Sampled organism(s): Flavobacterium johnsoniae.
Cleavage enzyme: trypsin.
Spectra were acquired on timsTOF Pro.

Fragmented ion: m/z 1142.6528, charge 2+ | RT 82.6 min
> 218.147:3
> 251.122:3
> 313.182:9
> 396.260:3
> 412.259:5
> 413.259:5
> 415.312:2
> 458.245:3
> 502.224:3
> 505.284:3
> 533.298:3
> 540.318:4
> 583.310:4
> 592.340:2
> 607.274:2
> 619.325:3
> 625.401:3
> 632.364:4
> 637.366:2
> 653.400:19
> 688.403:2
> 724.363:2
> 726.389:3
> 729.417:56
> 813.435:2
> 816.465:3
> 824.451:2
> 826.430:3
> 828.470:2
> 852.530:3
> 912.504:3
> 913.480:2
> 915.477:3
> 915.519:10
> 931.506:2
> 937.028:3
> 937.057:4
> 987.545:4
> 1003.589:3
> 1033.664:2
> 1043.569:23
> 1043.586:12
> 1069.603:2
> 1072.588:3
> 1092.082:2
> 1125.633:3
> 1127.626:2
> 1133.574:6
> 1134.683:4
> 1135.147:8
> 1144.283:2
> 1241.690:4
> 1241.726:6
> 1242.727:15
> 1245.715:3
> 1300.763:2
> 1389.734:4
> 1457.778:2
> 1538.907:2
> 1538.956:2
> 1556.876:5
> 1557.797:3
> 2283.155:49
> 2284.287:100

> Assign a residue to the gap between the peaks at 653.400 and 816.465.
It works out to 163.065, which fits tyrosine (Y) (residue mass 163.063).

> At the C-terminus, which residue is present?
Lysine, K.

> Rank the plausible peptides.
QALVQIYNIVVGASVPVSLDAK
Match probability: 99%

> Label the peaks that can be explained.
{"218.147": "y_2", "313.182": "b_3", "412.259": "b_4", "533.298": "y_5", "540.318": "b_5", "583.310": "internal PVSLDA", "632.364": "y_6", "653.400": "b_6", "729.417": "y_7", "816.465": "b_7", "828.470": "y_8", "912.504": "b_8-H2O", "913.480": "b_8-NH3", "915.519": "y_9", "937.028": "y_18++", "1043.569": "y_11", "1043.586": "b_9", "1069.603": "y_21-H2O++", "1125.633": "b_10-NH3", "1241.726": "b_11", "2284.287": "prec"}